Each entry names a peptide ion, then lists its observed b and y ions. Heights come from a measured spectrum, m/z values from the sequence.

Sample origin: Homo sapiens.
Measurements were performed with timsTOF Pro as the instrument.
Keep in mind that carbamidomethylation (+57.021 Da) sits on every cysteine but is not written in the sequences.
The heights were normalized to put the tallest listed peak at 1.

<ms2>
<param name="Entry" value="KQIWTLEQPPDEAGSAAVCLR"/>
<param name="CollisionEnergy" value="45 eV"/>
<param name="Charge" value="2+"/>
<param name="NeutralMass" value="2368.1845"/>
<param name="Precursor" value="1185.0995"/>
<mz_values>547.302 556.324 657.372 770.456 899.499 1027.557 1033.510 1342.642</mz_values>
<intensity_values>0.28 0.58 1.00 0.32 0.14 0.15 0.28 0.14</intensity_values>
<ann>"y4" "b4" "b5" "b6" "b7" "b8" "y10" "y13"</ann>
</ms2>

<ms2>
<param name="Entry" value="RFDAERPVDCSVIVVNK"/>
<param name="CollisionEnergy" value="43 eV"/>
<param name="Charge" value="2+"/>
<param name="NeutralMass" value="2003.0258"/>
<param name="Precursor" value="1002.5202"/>
<mz_values>419.204 459.293 619.283 775.385 918.508 1086.533</mz_values>
<intensity_values>0.23 0.23 0.21 0.34 1.00 0.11</intensity_values>
<ann>"b3" "y4" "b5" "b6" "y8" "b9"</ann>
</ms2>

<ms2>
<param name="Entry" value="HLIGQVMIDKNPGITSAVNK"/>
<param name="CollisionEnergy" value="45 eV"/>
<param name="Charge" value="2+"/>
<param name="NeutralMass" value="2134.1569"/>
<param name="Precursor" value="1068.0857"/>
<mz_values>251.150 549.314 619.341 648.383 789.446 886.499 1403.746 1617.878</mz_values>
<intensity_values>0.37 1.00 0.84 0.91 0.47 0.46 0.51 0.15</intensity_values>
<ann>"b2" "b5" "y6" "b6" "y8" "y9" "b13" "b15"</ann>
</ms2>

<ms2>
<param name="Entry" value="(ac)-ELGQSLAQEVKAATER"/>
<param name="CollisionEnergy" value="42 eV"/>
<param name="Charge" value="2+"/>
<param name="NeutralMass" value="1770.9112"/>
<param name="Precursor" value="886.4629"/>
<mz_values>557.257 670.341 741.378 774.447 869.436 903.489 998.479 1031.548 1102.585 1215.669</mz_values>
<intensity_values>0.82 0.62 0.12 0.55 0.54 0.12 0.38 0.24 0.13 1.00</intensity_values>
<ann>"b5" "b6" "b7" "y7" "b8" "y8" "b9" "y9" "y10" "y11"</ann>
</ms2>